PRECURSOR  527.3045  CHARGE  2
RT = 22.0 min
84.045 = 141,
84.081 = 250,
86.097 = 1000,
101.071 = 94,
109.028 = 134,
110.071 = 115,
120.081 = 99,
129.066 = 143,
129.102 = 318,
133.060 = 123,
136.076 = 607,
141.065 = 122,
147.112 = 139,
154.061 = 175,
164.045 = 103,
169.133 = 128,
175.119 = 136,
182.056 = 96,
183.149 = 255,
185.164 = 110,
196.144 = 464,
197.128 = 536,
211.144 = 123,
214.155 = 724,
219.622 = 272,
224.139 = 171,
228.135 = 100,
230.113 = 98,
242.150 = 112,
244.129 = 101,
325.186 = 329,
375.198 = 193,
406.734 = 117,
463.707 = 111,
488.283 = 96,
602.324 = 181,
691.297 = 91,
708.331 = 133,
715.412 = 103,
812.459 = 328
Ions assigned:
m/z 84.045: imm. Q-NH3
m/z 84.081: imm. K-NH3
m/z 86.097: imm. L/I
m/z 101.071: a_1
m/z 129.102: y_1-H2O
m/z 147.112: y_1
m/z 214.155: a_2
m/z 224.139: b_2-H2O
m/z 242.150: b_2
m/z 244.129: y_2-NH3
m/z 325.186: PLN internal
m/z 375.198: y_3
m/z 406.734: y_7++
m/z 488.283: y_4
m/z 602.324: y_5
m/z 715.412: y_6
m/z 812.459: y_7
Peptide matches:
#1 QLPLNINNK, 99%
Elemental formula: C46H80N14O14
Intensity explained: 51%
Bond coverage: 6 of 8
Source protein: Polyadenylate-binding protein (PF3D7_1224300, Q8I5H4)
Location: 718-726
Observed mass: 1052.594 Da
Residues the ladder does not order: Q1-L2

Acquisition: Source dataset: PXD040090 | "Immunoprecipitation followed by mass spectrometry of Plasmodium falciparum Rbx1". The sample was obtained from Plasmodium falciparum 3D7. Sample details: genotype: episomal PfRbx1-myc expression; treatment: Myc-Trap immunoprecipitation; extract: anti-Myc immunoprecipitate eluate. Proteolysis was carried out with trypsin. Spectra were acquired by HCD fragmentation; the instrument was Q Exactive HF.